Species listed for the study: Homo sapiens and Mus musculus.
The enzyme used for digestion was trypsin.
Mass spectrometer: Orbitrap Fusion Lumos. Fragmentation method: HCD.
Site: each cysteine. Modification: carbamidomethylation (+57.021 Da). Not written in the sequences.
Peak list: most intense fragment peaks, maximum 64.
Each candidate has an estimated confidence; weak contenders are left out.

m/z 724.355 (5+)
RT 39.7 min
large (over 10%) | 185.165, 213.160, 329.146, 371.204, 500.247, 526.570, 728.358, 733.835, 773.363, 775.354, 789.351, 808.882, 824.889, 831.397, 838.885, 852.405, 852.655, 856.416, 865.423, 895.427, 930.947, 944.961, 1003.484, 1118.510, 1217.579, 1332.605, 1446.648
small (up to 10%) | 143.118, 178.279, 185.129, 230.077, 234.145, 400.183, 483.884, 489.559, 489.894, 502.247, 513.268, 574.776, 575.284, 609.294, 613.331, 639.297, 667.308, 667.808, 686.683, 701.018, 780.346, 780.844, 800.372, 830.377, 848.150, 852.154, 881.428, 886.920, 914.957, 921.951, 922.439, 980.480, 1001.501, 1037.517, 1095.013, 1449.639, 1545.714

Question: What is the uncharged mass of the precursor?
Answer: Applying (m/z − 1.00728) × 5 yields 3616.739 Da.

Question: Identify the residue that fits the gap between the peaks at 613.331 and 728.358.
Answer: Gap of 115.027 observed, consistent with residue mass 115.027 for aspartate (D).

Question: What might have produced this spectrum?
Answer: VIPDSDAHRAGLQEGDQVLAVNDVDFQDIEHSK, 99%

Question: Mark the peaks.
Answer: {"LA internal": 185.129, "a2": 185.165, "b2": 213.160, "ND internal": 230.077, "y2": 234.145, "VND internal": 329.146, "y3": 371.204, "GDQV internal": 400.183, "y4": 500.247, "y8++": 502.247, "y10++": 609.294, "y5": 613.331, "y6": 728.358, "y13++": 773.363, "y14-NH3++": 800.372, "y14++": 808.882, "b16++": 831.397, "y7": 856.416, "y15++": 865.423, "b17-NH3++": 886.920, "b17++": 895.427, "y16++": 914.957, "b18++": 944.961, "b19++": 1001.501, "y8": 1003.484, "y9": 1118.510, "y10": 1217.579, "y11": 1332.605, "y12": 1446.648, "y13": 1545.714}

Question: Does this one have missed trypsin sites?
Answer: Missed sites: 1, after R9.

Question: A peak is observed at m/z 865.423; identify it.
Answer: m/z 865.423 is assigned as y15++, that is, the last 15 residues (LAVNDVDFQDIEHSK), charge 2+.